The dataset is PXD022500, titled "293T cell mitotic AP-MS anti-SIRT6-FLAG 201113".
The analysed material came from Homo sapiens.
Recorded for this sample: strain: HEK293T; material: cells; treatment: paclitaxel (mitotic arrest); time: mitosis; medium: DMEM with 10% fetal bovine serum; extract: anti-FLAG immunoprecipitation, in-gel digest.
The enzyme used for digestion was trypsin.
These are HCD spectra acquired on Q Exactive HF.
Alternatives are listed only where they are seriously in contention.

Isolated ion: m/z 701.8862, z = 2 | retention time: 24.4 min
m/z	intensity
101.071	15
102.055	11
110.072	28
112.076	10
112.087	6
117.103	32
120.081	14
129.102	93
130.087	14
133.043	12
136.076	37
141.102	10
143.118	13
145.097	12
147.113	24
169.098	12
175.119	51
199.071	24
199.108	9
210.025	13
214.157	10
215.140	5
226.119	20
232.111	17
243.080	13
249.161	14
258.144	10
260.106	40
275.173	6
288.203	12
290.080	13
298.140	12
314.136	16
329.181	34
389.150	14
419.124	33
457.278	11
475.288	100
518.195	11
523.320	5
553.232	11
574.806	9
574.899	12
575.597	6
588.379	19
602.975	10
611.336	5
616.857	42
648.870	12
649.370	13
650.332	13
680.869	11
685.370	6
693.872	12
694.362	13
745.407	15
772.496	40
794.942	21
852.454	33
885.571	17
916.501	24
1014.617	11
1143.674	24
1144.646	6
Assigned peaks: 102.06 = E immonium | 129.10 = y1-H2O | 130.09 = y1-NH3 | 133.04 = C(cam) immonium | 147.11 = y1 | 232.11 = a2 | 260.11 = b2 | 329.18 = int. P(+15.99)SK | 389.15 = b3 | 419.12 = int. C(+57.02)EE | 457.28 = y4-H2O | 475.29 = y4 | 518.20 = b4 | 588.38 = y5 | 772.50 = y7 | 885.57 = y8 | 1014.62 = y9 | 1143.67 = y10
Interpretation: VC(+57.02)EEIAIIP(+15.99)SKK
Match confidence: leaning
Alternative assignments: none
Neutral mass: 1401.758 Da